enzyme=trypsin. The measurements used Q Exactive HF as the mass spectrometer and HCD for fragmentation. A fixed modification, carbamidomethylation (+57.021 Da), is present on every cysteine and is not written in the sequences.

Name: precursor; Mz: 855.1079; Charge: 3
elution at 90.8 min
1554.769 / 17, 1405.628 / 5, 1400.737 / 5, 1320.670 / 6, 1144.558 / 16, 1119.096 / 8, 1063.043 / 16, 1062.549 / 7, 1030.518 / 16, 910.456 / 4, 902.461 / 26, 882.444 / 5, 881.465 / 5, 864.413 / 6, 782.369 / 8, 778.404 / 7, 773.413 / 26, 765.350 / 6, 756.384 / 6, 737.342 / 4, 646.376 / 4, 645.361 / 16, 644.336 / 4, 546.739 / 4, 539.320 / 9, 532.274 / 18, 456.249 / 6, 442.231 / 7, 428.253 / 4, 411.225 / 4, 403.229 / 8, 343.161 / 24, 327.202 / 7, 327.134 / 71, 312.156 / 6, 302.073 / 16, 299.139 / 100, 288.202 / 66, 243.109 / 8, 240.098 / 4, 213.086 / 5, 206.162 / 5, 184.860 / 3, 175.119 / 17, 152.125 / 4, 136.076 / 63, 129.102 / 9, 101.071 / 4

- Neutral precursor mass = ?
  Subtract 1.00728 from the m/z and multiply the result by 3: 2562.302 Da.

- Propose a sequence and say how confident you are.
  YYIDNLVKPDVVNQEQLEDIR, near certain, 99%

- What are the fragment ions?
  [(101.071, "Imm-Q"), (136.076, "Imm-Y"), (175.119, "y1+"), (213.086, "int PD"), (243.109, "int NQ"), (288.202, "y2+"), (299.139, "a2+"), (312.156, "int PDV"), (327.134, "b2+"), (327.202, "int NLV"), (343.161, "int IDN"), (403.229, "y3+"), (411.225, "int PDVV"), (442.231, "int DNLV"), (532.274, "y4+"), (645.361, "y5+"), (756.384, "y6-NH3+"), (765.350, "b6-NH3+"), (773.413, "y6+"), (782.369, "b6+"), (864.413, "b7-NH3+"), (902.461, "y7+"), (1030.518, "y8+"), (1062.549, "y18++"), (1063.043, "y18++ M+1"), (1119.096, "y19++"), (1144.558, "y9+"), (1320.670, "b11+"), (1554.769, "y13+")]

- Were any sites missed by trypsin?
  No, none.

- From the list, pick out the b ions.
  b2, b6 and b11.

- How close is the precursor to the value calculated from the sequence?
  We calculate m/z 855.1061, so the error is +2.1 ppm.

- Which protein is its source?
  Heat-inducible transcription repressor HrcA (hrcA, A0A3S6QPI4, Liquorilactobacillus hordei), residues 73 to 93.